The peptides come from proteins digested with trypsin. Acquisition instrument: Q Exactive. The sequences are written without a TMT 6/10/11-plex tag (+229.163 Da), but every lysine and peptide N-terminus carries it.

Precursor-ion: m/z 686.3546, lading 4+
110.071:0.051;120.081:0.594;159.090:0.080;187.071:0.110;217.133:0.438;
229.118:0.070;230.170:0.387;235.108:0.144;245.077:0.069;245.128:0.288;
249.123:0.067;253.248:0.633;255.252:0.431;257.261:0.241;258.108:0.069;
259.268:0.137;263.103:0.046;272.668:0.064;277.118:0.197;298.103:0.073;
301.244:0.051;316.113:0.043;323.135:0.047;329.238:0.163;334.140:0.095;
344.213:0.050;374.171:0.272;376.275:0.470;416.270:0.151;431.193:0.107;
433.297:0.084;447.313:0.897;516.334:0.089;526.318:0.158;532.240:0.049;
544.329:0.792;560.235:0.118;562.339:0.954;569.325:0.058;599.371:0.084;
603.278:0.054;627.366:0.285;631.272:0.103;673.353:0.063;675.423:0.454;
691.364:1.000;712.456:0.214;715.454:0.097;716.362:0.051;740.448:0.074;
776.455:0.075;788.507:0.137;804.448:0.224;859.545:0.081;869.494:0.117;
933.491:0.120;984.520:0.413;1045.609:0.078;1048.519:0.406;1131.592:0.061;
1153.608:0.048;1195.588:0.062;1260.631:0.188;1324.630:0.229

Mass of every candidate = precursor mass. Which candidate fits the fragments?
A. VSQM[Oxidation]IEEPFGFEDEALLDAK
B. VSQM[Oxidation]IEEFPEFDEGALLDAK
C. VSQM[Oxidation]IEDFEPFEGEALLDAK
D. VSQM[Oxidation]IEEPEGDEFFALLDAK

Result: C, VSQM[Oxidation]IEDFEPFEGEALLDAK. Count the b and y ions that match: 12 for A, 13 for B, 16 for C and 12 for D.

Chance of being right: 99%
Peak identities: 376.275 = y(1) | 447.313 = y(2) | 562.339 = y(3) | 675.423 = y(4) | 788.507 = y(5) | 859.545 = y(6) | 1045.609 = y(8) | 329.238 = b(1) | 416.270 = b(2) | 544.329 = b(3) | 691.364 = b(4) | 804.448 = b(5) | 933.491 = b(6) | 1048.519 = b(7) | 1195.588 = b(8) | 1324.630 = b(9) | 272.668 = y(3)-H2O++ | 526.318 = b(3)-H2O | 627.366 = b(4)-CH4SO | 673.353 = b(4)-H2O | 740.448 = b(5)-CH4SO | 869.494 = b(6)-CH4SO | 984.520 = b(7)-CH4SO | 1131.592 = b(8)-CH4SO | 1260.631 = b(9)-CH4SO | 301.244 = a(1) | 516.334 = a(3) | 776.455 = a(5) | 187.071 = int(EG) | 217.133 = int(PF-CO) | 229.118 = int(LD) | 235.108 = int(DF-CO) | 245.077 = int(ED) | 245.128 = int(PF) | 249.123 = int(FE-CO) | 258.108 = int(GEA) | 263.103 = int(DF) | 277.118 = int(FE) | 298.103 = int(EGE-H2O) | 316.113 = int(EGE) | 334.140 = int(FEG) | 374.171 = int(FEP) | 431.193 = int(PFEG) | 560.235 = int(PFEGE) | 631.272 = int(PFEGEA) | 120.081 = imm. F | 230.170 = cleaved tag